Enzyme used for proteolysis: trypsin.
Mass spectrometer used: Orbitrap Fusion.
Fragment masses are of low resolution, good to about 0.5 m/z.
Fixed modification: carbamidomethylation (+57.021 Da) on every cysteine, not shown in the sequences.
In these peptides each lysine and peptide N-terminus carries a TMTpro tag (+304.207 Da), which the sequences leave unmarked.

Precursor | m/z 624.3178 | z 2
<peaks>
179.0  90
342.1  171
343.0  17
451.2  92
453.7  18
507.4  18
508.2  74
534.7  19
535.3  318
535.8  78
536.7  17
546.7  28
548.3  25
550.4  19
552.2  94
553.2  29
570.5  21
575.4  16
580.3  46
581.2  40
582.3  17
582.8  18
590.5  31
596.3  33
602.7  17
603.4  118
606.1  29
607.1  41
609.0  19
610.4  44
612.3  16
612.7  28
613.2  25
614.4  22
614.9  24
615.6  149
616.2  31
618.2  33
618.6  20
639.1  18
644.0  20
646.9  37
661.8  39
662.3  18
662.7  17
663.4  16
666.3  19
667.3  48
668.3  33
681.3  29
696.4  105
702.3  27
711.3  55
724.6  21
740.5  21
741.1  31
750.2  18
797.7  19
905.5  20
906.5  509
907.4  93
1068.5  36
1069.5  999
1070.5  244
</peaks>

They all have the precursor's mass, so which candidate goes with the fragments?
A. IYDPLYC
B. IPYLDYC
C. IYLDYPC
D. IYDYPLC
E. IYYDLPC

A, namely IYDPLYC. Matched ions (b and y): 8 for A, 5 for B, 4 for C, 6 for D and 4 for E.

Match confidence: strong
Fragment assignments:
179.0	y1
342.1	y2
552.2	y4
667.3	y5
696.4	b3
906.5	b5
1069.5	b6
615.6	p-18^2
553.2	y4+i
907.4	b5+i
1070.5	b6+i